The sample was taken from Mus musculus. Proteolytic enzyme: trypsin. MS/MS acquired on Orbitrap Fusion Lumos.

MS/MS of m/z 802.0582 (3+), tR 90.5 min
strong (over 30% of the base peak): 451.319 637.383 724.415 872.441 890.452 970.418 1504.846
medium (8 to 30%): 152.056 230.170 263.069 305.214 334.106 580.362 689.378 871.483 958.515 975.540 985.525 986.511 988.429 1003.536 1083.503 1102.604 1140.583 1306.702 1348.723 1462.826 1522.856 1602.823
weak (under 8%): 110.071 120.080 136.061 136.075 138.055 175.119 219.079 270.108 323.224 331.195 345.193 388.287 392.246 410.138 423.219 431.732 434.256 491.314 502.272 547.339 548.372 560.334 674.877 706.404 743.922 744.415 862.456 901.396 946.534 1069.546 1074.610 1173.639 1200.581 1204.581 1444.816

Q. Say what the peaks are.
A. 451.319 is y1 | 580.362 is y2 | 637.383 is y3 | 724.415 is y4 | 871.483 is y5 | 986.511 is y6 | 1204.581 is y8 | 392.246 is b1 | 491.314 is b2 | 901.396 is b5 | 988.429 is b6 | 1200.581 is b8 | 706.404 is y4-H2O | 1069.546 is y7-CH4SO | 1140.583 is y8-CH4SO | 560.334 is b3-H3PO4 | 689.378 is b4-H3PO4 | 890.452 is b6-H3PO4 | 970.418 is b6-H2O | 1003.536 is b7-H3PO4 | 1083.503 is b7-H2O | 1102.604 is b8-H3PO4 | 1173.639 is b9-H3PO4 | 219.079 is int(AM(+15.99)) | 263.069 is int(M(+15.99)D) | 334.106 is int(AM(+15.99)D) | 410.138 is int(M(+15.99)DF) | 120.080 is immonium F | 305.214 is whole tag

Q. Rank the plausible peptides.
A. (+304.21)-SVS(+79.97)ENSLVAM(+15.99)DFSGEK(+304.21) (confidence 99%)

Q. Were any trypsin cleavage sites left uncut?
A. The peptide contains none.